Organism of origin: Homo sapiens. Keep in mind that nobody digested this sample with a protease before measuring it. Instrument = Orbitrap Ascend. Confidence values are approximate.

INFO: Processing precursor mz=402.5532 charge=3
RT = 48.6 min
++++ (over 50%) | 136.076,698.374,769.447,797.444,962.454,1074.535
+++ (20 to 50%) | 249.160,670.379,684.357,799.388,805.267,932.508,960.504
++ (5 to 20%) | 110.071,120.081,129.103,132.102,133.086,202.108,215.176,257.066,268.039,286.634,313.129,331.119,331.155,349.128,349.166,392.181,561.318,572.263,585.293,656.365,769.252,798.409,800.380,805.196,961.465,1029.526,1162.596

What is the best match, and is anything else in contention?
IYQRHVYNL
Chance of being right: 99%
Could also be: none

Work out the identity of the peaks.
immonium H 110.07; y1 132.10; immonium Y 136.08; a2 249.16; y3-17 392.18; b4 561.32; YQRH internal 585.29; a5 670.38; b5 698.37; a6 769.45; b6 797.44; a7 932.51; b7 960.50

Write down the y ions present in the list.
y1.